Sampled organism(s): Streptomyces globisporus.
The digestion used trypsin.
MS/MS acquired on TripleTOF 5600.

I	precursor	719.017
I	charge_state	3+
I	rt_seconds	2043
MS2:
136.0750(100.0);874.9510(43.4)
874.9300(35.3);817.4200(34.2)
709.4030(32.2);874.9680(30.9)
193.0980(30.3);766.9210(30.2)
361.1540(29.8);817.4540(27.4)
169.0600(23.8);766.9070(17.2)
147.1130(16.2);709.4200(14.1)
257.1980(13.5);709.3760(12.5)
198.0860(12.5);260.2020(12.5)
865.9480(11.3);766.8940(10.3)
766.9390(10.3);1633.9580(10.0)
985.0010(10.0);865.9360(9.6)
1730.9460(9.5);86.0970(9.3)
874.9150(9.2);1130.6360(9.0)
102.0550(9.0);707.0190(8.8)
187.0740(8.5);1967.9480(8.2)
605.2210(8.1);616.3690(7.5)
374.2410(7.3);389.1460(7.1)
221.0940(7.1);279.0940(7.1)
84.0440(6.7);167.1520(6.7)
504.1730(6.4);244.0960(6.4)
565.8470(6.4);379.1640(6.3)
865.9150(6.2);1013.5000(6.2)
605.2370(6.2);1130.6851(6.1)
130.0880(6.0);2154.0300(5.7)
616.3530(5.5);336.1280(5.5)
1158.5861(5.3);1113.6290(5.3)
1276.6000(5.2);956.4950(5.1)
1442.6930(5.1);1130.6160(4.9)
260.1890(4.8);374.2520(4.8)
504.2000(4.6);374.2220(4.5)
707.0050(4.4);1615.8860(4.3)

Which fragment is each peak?
y1 (147.1130), y2 (260.2020), y3 (374.2410), y9 (1130.6851), y9^2 (565.8470), y10^2 (616.3690), y12^2 (709.4030), y13^2 (766.9070), y14^2 (817.4200), y15^2 (874.9510), y16^2 (956.4950), y17^2 (985.0010), y18^2 (1013.5000), b2 (187.0740), b3 (244.0960), y1-NH3 (130.0880), y9-NH3 (1113.6290), y14-H2O (1615.8860), y15-H2O^2 (865.9360), b2-H2O (169.0600), b4-H2O (389.1460), b5-H2O (504.1730), b6-H2O (605.2210), a1 (102.0550), internal GY-CO (193.0980), internal GY (221.0940), immonium E-H2O (84.0440), immonium L/I (86.0970), immonium Y (136.0750)

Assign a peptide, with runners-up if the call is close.
EGGYDTDGETPRYLQVNLK - 99%

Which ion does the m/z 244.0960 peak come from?
That peak, m/z 244.0960, is b3: the first 3 residues (EGG), charge 1+.

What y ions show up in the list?
y1, y2, y3, y9, y10, y12, y13, y14, y15, y16, y17 and y18.

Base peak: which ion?
The peak at m/z 136.0750 is immonium Y: the immonium ion of tyrosine.

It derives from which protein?
Small ribosomal subunit protein uS4 (rpsD, A0ABM9H140), residues 156 to 174.